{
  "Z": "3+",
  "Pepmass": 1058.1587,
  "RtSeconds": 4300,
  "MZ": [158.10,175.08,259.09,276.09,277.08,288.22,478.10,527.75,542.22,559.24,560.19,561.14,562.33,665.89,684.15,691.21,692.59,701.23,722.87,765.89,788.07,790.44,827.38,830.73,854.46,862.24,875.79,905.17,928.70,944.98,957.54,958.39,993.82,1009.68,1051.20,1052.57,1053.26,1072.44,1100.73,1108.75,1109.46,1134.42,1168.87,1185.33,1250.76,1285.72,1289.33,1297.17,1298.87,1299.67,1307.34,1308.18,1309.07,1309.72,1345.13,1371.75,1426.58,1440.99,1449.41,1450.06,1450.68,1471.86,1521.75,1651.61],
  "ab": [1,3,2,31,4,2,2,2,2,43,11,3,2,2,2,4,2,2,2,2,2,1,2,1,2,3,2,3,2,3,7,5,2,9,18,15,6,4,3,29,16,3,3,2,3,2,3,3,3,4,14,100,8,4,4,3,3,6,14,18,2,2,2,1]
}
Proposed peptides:
- RFEEEGNPYYSSARLWDDGIIDPADTR 0.90
Mods: none | Theoretical neutral mass: 3171.4534 Da | Error: +0.3 ppm | Cleavages seen: 7 of 26 | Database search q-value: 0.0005 | Neutral mass: 3171.454 Da
Fragment ions:
* 175.08 = y1
* 259.09 = y2-NH3
* 276.09 = y2
* 542.22 = y5-NH3
* 559.24 = y5
* 560.19 = y5 isotope
* 691.21 = b5
* 862.24 = b7
* 957.54 = y9
* 958.39 = y9 isotope
* 1051.20 = b17++
* 1072.44 = y10
* 1108.75 = b18++
* 1297.17 = y23-H2O++
* 1307.34 = b22++
* 1449.41 = b25++

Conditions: Species sampled: Xenopus laevis. The sample: material: egg extract; extract: biotinylated H3.3 N-terminal tail peptide pull-down, streptavidin beads. The protease used was trypsin. Instrument: Orbitrap Fusion, HCD. Fragment tolerance: 0.5 m/z.